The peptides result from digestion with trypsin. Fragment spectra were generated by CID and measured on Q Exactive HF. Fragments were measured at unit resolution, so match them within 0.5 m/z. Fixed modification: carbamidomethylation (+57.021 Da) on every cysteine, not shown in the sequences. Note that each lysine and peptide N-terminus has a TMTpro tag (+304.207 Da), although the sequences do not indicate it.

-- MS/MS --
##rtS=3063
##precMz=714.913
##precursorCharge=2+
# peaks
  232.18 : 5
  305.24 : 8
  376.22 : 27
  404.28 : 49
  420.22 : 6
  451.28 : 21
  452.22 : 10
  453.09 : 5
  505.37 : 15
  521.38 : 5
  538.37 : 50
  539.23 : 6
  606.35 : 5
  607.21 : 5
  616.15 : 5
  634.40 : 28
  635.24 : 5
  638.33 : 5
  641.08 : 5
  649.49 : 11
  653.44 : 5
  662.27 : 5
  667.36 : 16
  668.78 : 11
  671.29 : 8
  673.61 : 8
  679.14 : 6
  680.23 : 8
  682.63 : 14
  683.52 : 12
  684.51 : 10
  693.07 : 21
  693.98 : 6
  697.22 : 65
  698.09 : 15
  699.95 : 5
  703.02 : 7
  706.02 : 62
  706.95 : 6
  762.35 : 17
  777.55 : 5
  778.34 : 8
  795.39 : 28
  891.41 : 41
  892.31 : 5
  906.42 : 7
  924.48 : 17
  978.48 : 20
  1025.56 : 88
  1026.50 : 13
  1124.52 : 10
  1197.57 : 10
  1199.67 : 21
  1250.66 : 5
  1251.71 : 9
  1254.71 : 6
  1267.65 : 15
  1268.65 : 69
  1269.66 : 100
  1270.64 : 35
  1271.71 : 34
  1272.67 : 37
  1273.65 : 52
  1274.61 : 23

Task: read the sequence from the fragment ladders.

Neutral precursor mass: 1427.811 Da, from m/z 714.913 at charge 2+.

y ladder (C-terminus first), start = water + proton (19.018):
y1 451.28: +432.26 = K(+304.21)
y2 538.37: +87.09 = S
y3 667.36: +128.99 = E
y4 795.39: +128.03 = Q
y5 924.48: +129.09 = E
y6 1025.56: +101.08 = T
Going from the last y ion to the whole peptide (MH+): 403.26 = V with the terminal +304.21

The b series goes from the N-terminus, and its starting value is a proton (1.007):
b1 404.28: +403.27 = V with the terminal +304.21
b2 505.37: +101.09 = T
b3 634.40: +129.03 = E
b4 762.35: +127.95 = Q
b5 891.41: +129.06 = E
b6 978.48: +87.07 = S
The gap from the last b ion to the whole peptide (MH+, less water) is 432.33, which corresponds to K(+304.21)

matched_peptide = VTEQESK; calculated_mass = 1427.812 Da.

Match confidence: very strong
Fragment assignments: 376.22 a1; 404.28 b1; 451.28 y1; 505.37 b2; 521.38 y2-NH3; 538.37 y2; 539.23 y2 13C; 606.35 a3; 634.40 b3; 635.24 b3 13C; 667.36 y3; 706.02 parent-H2O++; 762.35 b4; 777.55 y4-H2O; 778.34 y4-NH3; 795.39 y4; 891.41 b5; 892.31 b5 13C; 906.42 y5-H2O; 924.48 y5; 978.48 b6; 1025.56 y6; 1026.50 y6 13C